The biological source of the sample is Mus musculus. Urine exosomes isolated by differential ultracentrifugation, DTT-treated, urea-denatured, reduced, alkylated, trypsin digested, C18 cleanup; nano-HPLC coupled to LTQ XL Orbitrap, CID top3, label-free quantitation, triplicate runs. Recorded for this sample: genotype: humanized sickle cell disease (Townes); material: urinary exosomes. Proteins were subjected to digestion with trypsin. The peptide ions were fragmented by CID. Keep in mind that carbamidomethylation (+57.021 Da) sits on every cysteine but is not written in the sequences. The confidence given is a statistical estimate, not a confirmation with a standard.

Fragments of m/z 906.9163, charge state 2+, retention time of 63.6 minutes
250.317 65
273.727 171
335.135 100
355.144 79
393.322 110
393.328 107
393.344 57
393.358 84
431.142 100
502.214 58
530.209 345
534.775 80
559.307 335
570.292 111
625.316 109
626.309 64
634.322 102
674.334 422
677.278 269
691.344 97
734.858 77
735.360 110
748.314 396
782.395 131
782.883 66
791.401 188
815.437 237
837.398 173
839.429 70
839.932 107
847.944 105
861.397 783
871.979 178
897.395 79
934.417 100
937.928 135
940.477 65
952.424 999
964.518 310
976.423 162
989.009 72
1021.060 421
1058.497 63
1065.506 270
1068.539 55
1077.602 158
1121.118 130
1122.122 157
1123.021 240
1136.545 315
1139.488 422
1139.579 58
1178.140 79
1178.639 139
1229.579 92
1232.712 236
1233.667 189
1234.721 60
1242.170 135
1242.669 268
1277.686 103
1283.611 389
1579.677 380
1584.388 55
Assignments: 431.142 -> b4; 502.214 -> a5; 530.209 -> b5; 559.307 -> y5; 674.334 -> y6; 677.278 -> b6; 748.314 -> b7; 837.398 -> y7; 861.397 -> b8; 934.417 -> y8-H2O; 952.424 -> y8; 976.423 -> b9; 1065.506 -> y9; 1136.545 -> y10; 1139.488 -> b10; 1283.611 -> y11; 1579.677 -> b14
Proposed peptides:
- (pyro)-QMGMVFALDYDPVESK (near certain, 99%)
Molecular formula: C81H121N17O26S2
Calculated mass: 1811.8110 Da
Share of listed intensity explained: 50%
Protein: Pro-epidermal growth factor (Egf, P01132)
Order not fixed by the main ion series: Q1-M4, P12-E14, S15-K16